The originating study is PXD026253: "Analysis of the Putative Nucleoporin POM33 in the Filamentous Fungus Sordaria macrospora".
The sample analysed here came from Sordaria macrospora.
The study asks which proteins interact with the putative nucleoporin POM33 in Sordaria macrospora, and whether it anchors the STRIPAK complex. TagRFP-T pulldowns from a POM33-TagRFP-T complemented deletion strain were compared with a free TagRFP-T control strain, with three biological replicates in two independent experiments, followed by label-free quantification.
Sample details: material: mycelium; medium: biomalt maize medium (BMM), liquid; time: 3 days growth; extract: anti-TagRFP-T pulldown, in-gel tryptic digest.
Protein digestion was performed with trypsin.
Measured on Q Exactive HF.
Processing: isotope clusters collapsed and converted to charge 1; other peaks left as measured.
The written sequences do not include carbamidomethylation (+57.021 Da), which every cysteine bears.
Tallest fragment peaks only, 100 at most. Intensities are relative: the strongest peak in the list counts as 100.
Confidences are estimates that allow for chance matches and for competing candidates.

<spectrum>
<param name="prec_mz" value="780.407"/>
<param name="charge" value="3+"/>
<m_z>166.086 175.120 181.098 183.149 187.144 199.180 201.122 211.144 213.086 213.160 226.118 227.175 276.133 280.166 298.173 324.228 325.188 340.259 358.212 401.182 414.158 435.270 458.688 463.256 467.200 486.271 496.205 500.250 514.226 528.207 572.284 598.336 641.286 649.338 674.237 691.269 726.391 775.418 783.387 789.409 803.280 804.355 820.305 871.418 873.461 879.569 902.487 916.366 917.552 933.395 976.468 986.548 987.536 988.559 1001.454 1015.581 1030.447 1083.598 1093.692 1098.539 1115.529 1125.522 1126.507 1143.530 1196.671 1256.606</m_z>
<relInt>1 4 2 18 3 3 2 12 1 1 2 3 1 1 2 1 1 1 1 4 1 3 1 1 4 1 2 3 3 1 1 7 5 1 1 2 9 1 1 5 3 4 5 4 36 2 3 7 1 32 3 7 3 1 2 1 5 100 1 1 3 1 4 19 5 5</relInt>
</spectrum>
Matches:
#1 LPSDNNYEPLLPIFQYFLR	99%
Share of listed intensity explained: 80%
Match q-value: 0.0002
Protein match: Uncharacterized protein (SMACR_05372, A0A8S8ZPP8)
Species: Sordaria macrospora
Order not fixed by the main ion series: L1-P2, D4-N6, F17-L18
Explained peaks:
y1: 175.120
a2: 183.149
int. LL-CO: 199.180
b2: 211.144
int. LL: 227.175
int. FQ: 276.133
b3-H2O: 280.166
b3: 298.173
int. PLL: 324.228
int. PIF: 358.212
y3: 435.270
int. PIFQ: 486.271
int. PSDNN: 528.207
y4: 598.336
b6: 641.286
int. PIFQY: 649.338
int. PSDNNY: 691.269
y5: 726.391
b7: 804.355
y6: 873.461
b8-NH3: 916.366
b8: 933.395
y7: 986.548
b9: 1030.447
y8: 1083.598
a10: 1115.529
b10-H2O: 1125.522
b10-NH3: 1126.507
b10: 1143.530
y9: 1196.671
b11: 1256.606